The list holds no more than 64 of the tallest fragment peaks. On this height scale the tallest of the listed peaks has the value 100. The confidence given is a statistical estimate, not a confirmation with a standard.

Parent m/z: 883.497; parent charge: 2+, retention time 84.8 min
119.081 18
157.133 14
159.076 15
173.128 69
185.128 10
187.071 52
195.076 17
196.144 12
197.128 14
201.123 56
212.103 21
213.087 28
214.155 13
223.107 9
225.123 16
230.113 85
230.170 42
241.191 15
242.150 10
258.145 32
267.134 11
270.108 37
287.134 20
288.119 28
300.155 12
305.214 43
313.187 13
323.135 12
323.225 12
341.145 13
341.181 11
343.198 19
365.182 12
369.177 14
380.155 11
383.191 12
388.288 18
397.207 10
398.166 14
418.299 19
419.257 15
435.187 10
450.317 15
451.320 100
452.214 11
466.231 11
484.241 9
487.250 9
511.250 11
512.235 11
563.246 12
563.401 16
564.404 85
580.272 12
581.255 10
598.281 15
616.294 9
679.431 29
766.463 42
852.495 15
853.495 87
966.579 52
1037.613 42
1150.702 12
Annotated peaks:
157.133: internal-LA-CO
159.076: internal-GE-CO
173.128: a(2)
185.128: internal-LA
187.071: internal-GE
201.123: b(2)
212.103: internal-TQ-H2O
214.155: internal-QL-CO
230.113: internal-TQ
242.150: internal-QL
258.145: b(3)
270.108: internal-GET-H2O
288.119: internal-GET
300.155: internal-LGE
305.214: whole tag
313.187: internal-QLA
343.198: internal-TQL
369.177: b(4)-H2O
451.320: y(1)
564.404: y(2)
598.281: b(6)-H2O
616.294: b(6)
679.431: y(3)
766.463: y(4)
853.495: y(5)
966.579: y(6)
1037.613: y(7)
1150.702: y(8)
First choice: SLGETQLALSSDLK[TMTpro] [99%]
Modifications: a TMTpro tag on K14
Calculated mass: 1764.9794 Da
Bond coverage: 10 of 13
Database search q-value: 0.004
Measured neutral mass: 1764.979 Da
Order not fixed by the main ion series: S1-L2, E4-Q6

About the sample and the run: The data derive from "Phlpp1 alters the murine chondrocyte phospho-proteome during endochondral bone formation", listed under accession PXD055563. Origin (species): Mus musculus. Conditions of this sample: material: chondrocytes; extract: total protein (unenriched); fraction: 08. The protease used was trypsin. What were the spectra measured on? Orbitrap Fusion Lumos.